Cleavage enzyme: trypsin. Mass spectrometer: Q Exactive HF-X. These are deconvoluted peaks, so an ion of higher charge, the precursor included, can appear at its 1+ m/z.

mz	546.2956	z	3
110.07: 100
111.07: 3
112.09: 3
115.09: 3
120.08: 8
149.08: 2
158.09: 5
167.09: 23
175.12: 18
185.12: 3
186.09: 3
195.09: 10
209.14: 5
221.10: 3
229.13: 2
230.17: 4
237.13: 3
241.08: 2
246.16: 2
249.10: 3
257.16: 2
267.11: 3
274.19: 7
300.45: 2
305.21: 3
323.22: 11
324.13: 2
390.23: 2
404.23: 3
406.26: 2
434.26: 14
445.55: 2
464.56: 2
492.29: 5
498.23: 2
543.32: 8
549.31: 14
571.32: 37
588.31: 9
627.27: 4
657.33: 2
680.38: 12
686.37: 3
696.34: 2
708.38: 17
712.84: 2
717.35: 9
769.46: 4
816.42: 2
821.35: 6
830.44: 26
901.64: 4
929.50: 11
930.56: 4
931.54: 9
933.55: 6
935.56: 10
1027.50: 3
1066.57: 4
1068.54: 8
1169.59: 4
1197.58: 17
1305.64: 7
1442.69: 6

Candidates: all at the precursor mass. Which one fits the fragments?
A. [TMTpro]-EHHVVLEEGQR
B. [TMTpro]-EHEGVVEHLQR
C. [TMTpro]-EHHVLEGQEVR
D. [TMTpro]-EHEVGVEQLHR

C, namely [TMTpro]-EHHVLEGQEVR.

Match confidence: 0.99
Marked peaks: 110.07 -> imm H; 112.09 -> imm R-NH3; 158.09 -> y1-NH3; 175.12 -> y1; 186.09 -> internal-GQ; 209.14 -> internal-HV-CO; 237.13 -> internal-HV; 257.16 -> y2-NH3; 274.19 -> y2; 305.21 -> tag ion; 404.23 -> b4++; 406.26 -> a1; 434.26 -> b1; 543.32 -> a2; 571.32 -> b2; 588.31 -> y5; 680.38 -> a3; 708.38 -> b3; 717.35 -> y6; 830.44 -> y7; 929.50 -> y8; 1066.57 -> y9